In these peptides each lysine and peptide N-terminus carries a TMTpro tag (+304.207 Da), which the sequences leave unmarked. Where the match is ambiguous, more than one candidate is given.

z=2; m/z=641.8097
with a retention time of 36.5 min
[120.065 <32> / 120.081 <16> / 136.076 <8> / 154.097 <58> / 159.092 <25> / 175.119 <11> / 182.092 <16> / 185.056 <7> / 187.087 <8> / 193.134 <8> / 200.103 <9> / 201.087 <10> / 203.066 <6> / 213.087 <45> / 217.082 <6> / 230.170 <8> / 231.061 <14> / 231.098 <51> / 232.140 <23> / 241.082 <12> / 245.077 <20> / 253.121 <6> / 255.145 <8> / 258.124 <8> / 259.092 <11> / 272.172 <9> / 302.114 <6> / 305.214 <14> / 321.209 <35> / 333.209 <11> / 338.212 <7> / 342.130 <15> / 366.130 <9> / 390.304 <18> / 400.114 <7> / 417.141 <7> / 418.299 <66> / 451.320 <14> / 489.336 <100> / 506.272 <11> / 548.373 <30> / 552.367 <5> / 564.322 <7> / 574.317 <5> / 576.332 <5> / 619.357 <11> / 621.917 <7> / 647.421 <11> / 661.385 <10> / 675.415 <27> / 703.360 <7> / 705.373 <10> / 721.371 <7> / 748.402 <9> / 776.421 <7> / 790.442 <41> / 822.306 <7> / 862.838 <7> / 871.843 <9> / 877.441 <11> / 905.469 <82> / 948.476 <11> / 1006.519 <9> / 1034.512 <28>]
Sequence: IAWDDEET
Conf.: 0.99
Elemental formula: C50[13C]7H84N10[15N]2O21
Monoisotopic mass: 1281.6050 Da
Intensity explained: 53%
Backbone bonds with an ion: 7 of 7
Source protein: Propionyl-CoA carboxylase alpha chain, mitochondrial (Pcca, Q91ZA3)
Residues: 227-234
Measured neutral mass: 1281.605 Da
Termini: one end was not made by the enzyme
Fragment assignments: 489.336 [b2]; 905.469 [b5]; 418.299 [b1]; 231.098 [y2-H2O]; 790.442 [b4]; 120.065 [y1]; 1034.512 [b6]; 675.415 [b3]; 159.092 [W immonium]; 245.077 [int. DE]; 390.304 [a1]; 305.214 [tag ion]; 231.061 [int. DD]; 241.082 [int. EE-H2O]; 647.421 [a3]; 259.092 [int. EE]; 1006.519 [a6]; 258.124 [int. AW]; 417.141 [int. WDD]; 217.082 [int. DE-CO]; 302.114 [int. WD]; 203.066 [int. DD-CO]

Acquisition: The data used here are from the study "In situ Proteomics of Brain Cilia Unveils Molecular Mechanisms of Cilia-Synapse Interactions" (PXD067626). Species: Mus musculus. Sample conditions: extract: streptavidin-enriched biotinylated proteins; fraction: fraction 2. Cleaved with trypsin. Fragmented by HCD.